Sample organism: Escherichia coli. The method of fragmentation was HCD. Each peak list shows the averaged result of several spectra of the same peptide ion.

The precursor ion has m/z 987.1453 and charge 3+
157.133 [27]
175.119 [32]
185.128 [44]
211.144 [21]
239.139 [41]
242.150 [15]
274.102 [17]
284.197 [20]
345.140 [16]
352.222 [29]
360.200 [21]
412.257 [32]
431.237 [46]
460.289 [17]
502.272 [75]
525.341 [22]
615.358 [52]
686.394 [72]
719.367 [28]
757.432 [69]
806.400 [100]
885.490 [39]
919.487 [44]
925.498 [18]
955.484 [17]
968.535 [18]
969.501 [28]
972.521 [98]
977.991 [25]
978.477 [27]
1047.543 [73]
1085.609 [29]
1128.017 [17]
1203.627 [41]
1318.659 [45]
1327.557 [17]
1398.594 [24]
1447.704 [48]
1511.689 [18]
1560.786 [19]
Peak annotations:
* 175.119 = y1 +R
* 360.200 = y3 +AN
* 431.237 = y4 +A
* 615.358 = y6 +IA
* 686.394 = y7 +A
* 757.432 = y8 +A
* 885.490 = y9 +Q
* 972.521 = y10 +S
* 1085.609 = y11 +L
* 502.272 = b4
* 274.102 = internal TGD
* 345.140 = internal TGDA
Best candidate: [+43.0058]-TLLMDEQDHGYALTGDALSQAAIAAANR
Probability: 0.90
Modified residues: carbamylation on the N-terminus
Backbone bonds with an ion: 10 of 27
Source protein: Cytidine deaminase (cdd, P0ABF6)
Stretches of unproven order: T1-M4, D5-A17, I23-A24, A26-N27